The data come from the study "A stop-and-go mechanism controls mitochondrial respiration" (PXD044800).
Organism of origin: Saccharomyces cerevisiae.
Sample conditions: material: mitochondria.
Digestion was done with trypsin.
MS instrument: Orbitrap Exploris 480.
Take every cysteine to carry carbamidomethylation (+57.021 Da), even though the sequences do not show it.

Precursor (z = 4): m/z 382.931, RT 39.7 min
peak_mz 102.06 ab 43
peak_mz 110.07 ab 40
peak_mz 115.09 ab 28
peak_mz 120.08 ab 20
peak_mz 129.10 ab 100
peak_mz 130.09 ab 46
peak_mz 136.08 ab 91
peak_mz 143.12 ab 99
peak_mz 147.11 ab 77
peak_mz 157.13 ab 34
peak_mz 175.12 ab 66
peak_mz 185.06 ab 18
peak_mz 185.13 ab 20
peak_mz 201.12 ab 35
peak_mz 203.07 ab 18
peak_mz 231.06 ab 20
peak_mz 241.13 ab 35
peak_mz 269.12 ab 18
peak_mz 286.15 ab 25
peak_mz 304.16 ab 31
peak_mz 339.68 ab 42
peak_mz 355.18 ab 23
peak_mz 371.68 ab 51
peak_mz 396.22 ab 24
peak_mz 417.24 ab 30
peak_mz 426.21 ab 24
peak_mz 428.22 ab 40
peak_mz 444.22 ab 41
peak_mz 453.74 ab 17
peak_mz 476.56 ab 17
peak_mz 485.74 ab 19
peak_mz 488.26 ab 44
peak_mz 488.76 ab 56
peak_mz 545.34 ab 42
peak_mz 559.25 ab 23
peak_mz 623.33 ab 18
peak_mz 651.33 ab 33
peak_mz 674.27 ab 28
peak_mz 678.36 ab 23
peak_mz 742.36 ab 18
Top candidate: TREGN(+0.98)DLYREM(+15.99)K
Reliability: strong
PTMs: deamidation on N5 and oxidation on M11
Monoisotopic mass: 1527.6988 Da
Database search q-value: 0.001
Protein's organism: Saccharomyces cerevisiae
Order taken from the database: R2-G4, Y8-M11
Assigned peaks: {"102.06": "immonium E", "129.10": "y1-H2O", "130.09": "y1-NH3", "136.08": "immonium Y", "147.11": "y1", "241.13": "b2-NH3", "339.68": "y5-CH4SO^2", "371.68": "y5^2", "396.22": "y6-CH4SO^2", "426.21": "b4-H2O", "428.22": "y6^2", "444.22": "b4", "453.74": "y7-CH4SO^2", "476.56": "y11^3", "485.74": "y7^2", "559.25": "b5", "674.27": "b6", "678.36": "y5-CH4SO", "742.36": "y5"}